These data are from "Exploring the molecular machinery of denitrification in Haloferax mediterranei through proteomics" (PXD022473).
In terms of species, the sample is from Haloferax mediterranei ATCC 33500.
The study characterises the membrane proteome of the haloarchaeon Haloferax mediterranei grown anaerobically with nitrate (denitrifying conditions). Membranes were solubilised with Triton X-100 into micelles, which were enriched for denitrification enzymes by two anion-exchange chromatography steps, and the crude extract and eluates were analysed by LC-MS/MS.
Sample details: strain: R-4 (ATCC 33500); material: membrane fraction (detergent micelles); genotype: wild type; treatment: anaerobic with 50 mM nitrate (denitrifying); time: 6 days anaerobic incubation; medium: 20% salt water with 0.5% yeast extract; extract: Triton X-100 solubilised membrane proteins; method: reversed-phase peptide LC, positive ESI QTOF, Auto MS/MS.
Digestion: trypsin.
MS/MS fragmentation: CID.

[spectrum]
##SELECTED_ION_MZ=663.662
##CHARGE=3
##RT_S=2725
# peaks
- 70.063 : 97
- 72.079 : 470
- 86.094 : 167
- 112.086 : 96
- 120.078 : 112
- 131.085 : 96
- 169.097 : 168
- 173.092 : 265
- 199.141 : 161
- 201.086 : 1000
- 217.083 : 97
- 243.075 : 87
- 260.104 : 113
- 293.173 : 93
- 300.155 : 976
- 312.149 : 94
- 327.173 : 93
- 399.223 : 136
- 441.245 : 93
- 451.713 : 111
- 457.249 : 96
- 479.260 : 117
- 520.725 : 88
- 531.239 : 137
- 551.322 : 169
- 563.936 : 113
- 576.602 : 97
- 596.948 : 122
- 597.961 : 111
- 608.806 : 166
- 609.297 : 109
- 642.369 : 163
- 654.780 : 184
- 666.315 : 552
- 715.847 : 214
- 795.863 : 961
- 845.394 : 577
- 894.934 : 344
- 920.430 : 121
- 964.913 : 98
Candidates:
- AEVVC(+57.02)VDGSDDRTPEIAR (90%)
Modifications: carbamidomethylation on C5
Molecular formula: C80H133N25O32S
Calculated monoisotopic mass: 1987.9269 Da
From protein: Glycosyl transferase family 2 (wcaA, I3R569)
Neutral mass: 1987.964 Da
Order not shown by the fragments: A1-E2, G8-D10, D11-T13, P14-R18
Fragment matches:
70.063: Imm-P
72.079: Imm-V
86.094: Imm-L/I
112.086: Imm-R-NH3
173.092: a2
201.086: b2
293.173: y5^2+
300.155: b3
399.223: b4
479.260: y8^2+
563.936: y15^3+
608.806: y11^2+
666.315: y12^2+
715.847: y13^2+
795.863: y14^2+
845.394: y15^2+
894.934: y16^2+